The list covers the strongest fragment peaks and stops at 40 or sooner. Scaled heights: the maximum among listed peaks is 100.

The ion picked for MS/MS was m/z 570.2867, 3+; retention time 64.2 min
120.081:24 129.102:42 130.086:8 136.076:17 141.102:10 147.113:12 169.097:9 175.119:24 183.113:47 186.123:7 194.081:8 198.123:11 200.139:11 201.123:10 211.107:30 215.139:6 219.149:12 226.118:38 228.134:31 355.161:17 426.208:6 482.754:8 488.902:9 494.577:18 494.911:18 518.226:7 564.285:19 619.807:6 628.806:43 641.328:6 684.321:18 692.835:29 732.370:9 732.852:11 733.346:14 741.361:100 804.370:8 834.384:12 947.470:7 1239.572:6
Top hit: LNPQEYLTSTAC[Carbamidomethyl]RR
Assignment confidence: 0.99
Chemical formula: C71H117N23O24S
Precursor mass error: +1.2 ppm
Share of listed intensity explained: 69%
Annotated peaks: y1 175.119 | y7(2+) 426.208 | y8(2+) 482.754 | y9(2+) 564.285 | y10(2+) 628.806 | y11(2+) 692.835 | y12(2+) 741.361 | y12(3+) 494.577 | b2 228.134 | y6-17 733.346 | y7-17 834.384 | y8-17 947.470 | y10-17 1239.572 | y11-17(2+) 684.321 | y12-17(2+) 732.852 | b2-17 211.107 | a2 200.139 | internal PQ-28 198.123 | internal LT 215.139 | internal PQ 226.118 | internal PQE 355.161 | internal PQEY 518.226 | imm(Y) 136.076 | y12(3+) iso1 494.911

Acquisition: The biological material was derived from Homo sapiens. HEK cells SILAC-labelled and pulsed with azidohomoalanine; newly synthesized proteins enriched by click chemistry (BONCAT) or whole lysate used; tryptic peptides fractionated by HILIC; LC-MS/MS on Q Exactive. Digestion protease: trypsin. The peptide ions were fragmented by HCD.